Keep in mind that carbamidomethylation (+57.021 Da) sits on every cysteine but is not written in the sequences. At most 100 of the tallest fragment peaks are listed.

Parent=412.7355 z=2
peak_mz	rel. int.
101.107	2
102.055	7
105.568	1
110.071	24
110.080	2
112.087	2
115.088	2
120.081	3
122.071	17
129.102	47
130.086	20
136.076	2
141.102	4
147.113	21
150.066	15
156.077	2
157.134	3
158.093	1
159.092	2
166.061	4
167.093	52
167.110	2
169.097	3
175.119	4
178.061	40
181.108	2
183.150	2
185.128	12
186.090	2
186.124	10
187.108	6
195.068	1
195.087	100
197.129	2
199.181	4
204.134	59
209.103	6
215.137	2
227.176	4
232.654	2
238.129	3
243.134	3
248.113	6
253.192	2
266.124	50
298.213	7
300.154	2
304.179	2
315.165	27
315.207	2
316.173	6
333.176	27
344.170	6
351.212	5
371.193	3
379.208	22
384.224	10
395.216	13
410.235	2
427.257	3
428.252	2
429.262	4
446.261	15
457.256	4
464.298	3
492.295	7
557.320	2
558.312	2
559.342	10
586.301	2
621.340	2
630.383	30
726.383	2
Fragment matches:
147.113	y1
204.134	y2
333.176	y3
446.261	y4
559.342	y5
630.383	y6
384.224	y7^2+
195.087	b2
266.124	b3
379.208	b4
492.295	b5
621.340	b6
129.102	y1-H2O
130.086	y1-NH3
186.124	y2-H2O
187.108	y2-NH3
315.165	y3-H2O
428.252	y4-H2O
248.113	b3-H2O
167.093	a2
238.129	a3
351.212	a4
464.298	a5
157.134	internal-AL-CO
181.108	internal-HA-CO
185.128	internal-AL
199.181	internal-LI-CO
209.103	internal-HA
215.137	internal-IE-CO
227.176	internal-LI
243.134	internal-IE
298.213	internal-ALI
300.154	internal-IEG
427.257	internal-ALIE
101.107	imm(K)
102.055	imm(E)
110.071	imm(H)
Shortlist:
  GHALIEGK (99%)
Formula: C36H61N11O11
Explained intensity: 79%
Bonds covered: 7 of 7
Source protein: Acetyl-CoA acetyltransferase / thiolase (atoB, Q1LM94)
Residues: 359-366
Specificity: one end was not made by the enzyme

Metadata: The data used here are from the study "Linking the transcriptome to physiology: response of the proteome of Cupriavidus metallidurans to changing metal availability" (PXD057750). The sample was prepared from Cupriavidus metallidurans CH34. The sample: medium: Tris-buffered mineral salt medium with sodium gluconate. The protein sample was treated with trypsin for digestion. Acquired on Orbitrap Exploris 480 with HCD.